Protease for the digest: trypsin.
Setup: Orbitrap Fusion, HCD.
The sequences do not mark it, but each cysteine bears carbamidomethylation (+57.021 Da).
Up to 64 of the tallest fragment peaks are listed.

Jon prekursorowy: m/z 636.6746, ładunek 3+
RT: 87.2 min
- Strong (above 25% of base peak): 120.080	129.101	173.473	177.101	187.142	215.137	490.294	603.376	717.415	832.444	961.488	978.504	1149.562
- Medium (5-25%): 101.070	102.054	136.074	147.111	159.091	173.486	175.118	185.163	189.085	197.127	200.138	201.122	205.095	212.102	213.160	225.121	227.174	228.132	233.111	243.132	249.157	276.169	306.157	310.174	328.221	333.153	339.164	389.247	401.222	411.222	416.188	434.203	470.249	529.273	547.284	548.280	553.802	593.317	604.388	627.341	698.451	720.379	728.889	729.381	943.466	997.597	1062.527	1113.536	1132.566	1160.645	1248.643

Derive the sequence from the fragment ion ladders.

A neutral mass of 1907.002 Da follows from the precursor at m/z 636.6746 with charge 3+.

y series read C-terminus first; origin at water plus a proton (19.018):
y1 175.118: +156.100 = R
y3 389.247: +214.129 = perhaps L/I + T (order unknown)
y4 490.294: +101.047 = T
y5 603.376: +113.082 = L/I
y6 717.415: +114.039 = N
y7 832.444: +115.029 = D
y8 961.488: +129.044 = E
y9 1062.527: +101.039 = T
y10 1149.562: +87.035 = S
y11 1248.643: +99.081 = V
The whole peptide (MH+) lies 659.37 above the last y ion, matching an unread stretch

Here is the b series, read from the N-terminus and starting from a proton (1.007):
b2 205.095: +204.088 = perhaps F + G (order unknown)
b3 333.153: +128.058 = Q
b4 434.203: +101.050 = T
b5 547.284: +113.081 = L/I

Given the precursor mass, the b ion at 547.284 and the y ion at 1248.643 break bonds that are 113.09 apart: L/I

Reading, N- to C-terminus: [gap 204.088]QTLLVSTEDNLT[gap 214.129]R (unresolved stretches are given as masses). Each L may be isoleucine.

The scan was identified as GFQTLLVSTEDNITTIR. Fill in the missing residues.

Gap 204.088 -> GF (204.090)
Gap 214.129 -> TI (214.132)
The peptide's calculated mass is 1907.000 Da.

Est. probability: 0.99
What each peak is: imm. Q (101.07) | imm. E (102.05) | imm. F (120.08) | y1 (175.12) | a2 (177.10) | internal-LV-CO (185.16) | internal-TL-CO (187.14) | internal-ST (189.09) | internal-TL-H2O (197.13) | internal-NI-CO (200.14) | b2 (205.10) | internal-LV (213.16) | internal-TL (215.14) | internal-LL (227.17) | internal-NI (228.13) | internal-TLL (328.22) | b3 (333.15) | y3 (389.25) | b4-H2O (416.19) | b4 (434.20) | y4 (490.29) | b5-H2O (529.27) | b5 (547.28) | y5 (603.38) | y6 (717.42) | y13-H2O++ (728.89) | y13-NH3++ (729.38) | y7 (832.44) | y8-H2O (943.47) | y8 (961.49) | y9 (1062.53) | y10 (1149.56) | y11 (1248.64)